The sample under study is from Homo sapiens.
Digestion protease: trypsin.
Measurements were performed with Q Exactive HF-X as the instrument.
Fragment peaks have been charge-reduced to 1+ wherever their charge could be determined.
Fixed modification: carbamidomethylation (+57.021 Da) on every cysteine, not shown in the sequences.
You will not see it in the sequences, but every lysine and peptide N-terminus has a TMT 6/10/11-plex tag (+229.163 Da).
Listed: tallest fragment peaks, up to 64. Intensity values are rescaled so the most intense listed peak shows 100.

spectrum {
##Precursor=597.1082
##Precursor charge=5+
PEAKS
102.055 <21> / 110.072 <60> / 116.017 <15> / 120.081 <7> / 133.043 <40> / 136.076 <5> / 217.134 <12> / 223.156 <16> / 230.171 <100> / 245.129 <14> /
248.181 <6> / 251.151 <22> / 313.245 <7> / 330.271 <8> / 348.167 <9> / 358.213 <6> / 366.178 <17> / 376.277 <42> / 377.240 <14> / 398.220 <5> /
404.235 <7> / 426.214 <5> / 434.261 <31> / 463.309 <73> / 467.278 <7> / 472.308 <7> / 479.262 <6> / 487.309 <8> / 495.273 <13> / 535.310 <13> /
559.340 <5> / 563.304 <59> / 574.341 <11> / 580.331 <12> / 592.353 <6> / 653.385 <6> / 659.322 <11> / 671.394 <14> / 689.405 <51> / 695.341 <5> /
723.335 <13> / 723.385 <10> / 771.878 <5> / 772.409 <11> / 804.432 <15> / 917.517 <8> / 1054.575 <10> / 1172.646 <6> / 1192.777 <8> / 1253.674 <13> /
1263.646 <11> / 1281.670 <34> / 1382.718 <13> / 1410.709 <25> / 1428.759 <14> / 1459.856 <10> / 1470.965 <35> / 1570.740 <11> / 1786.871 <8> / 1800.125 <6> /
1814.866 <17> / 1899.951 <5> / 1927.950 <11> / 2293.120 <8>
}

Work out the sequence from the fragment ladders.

Precursor m/z 597.1082, charge 5+, neutral mass 2980.505 Da.

y-ion ladder, read starting at the C-terminus, from H2O plus a proton (19.018):
y1 376.277: +357.259 = K(+229.16)
y2 463.309: +87.032 = S
y3 592.353: +129.044 = E
y4 689.405: +97.052 = P
y5 804.432: +115.027 = D
y6 917.517: +113.085 = L/I
y7 1054.575: +137.058 = H
Between the last y ion and the whole peptide (MH+): 1926.94 = an unresolved gap

Take a proton (1.007) as the start and read the b series from the N-terminus:
b1 377.240: +376.233 = F with the terminal +229.16
b2 434.261: +57.021 = G
b3 563.304: +129.043 = E
b4 723.335: +160.031 = C(+57.02)
b? 1281.670: +558.335 = an unresolved gap
b? 1410.709: +129.039 = E
b? 1570.740: +160.031 = C(+57.02)
b? 1814.866: +244.126 = a gap, perhaps F + P, or L/I + M
b? 1927.950: +113.084 = L/I
b? 2293.120: +365.170 = an unresolved gap

Together the steps give FGEC<558.335>EC<244.126>LHLDPESK, with each open stretch written as its mass. Leu and Ile weigh the same, so both are written L.

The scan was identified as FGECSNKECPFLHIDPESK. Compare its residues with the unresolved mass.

558.335 = SNK[+229.1629] (calculated 558.333)
244.126 = PF (calculated 244.121)
Total: 2980.503 Da calculated, 2980.505 Da from the precursor.

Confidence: 99%
Fragment annotation: 230.171 = tag ion, 463.309 = y2, 110.072 = H immonium, 563.304 = b3, 689.405 = y4, 376.277 = y1, 133.043 = C(cam) immonium, 1281.670 = b7, 434.261 = b2, 1410.709 = b8, 251.151 = internal LH, 102.055 = E immonium, 366.178 = internal HID, 1814.866 = b11, 223.156 = y2-H2O^2, 804.432 = y5, 377.240 = b1, 671.394 = y4-H2O, 245.129 = internal PF, 535.310 = a3, 723.335 = b4, 1253.674 = a7, 495.273 = internal PFLH, 1382.718 = a8, 217.134 = internal PF-CO, 574.341 = y3-H2O, 1570.740 = b9, 1927.950 = b12, 1054.575 = y7, 723.385 = internal PFLHID, 917.517 = y6, 2293.120 = b15, 1786.871 = a11, 487.309 = internal KE, 120.081 = F immonium, 472.308 = internal NK, 479.262 = internal LHID, 592.353 = y3, 358.213 = internal PFL, 559.340 = internal SNK, 398.220 = internal FLH, 1899.951 = a12, 695.341 = a4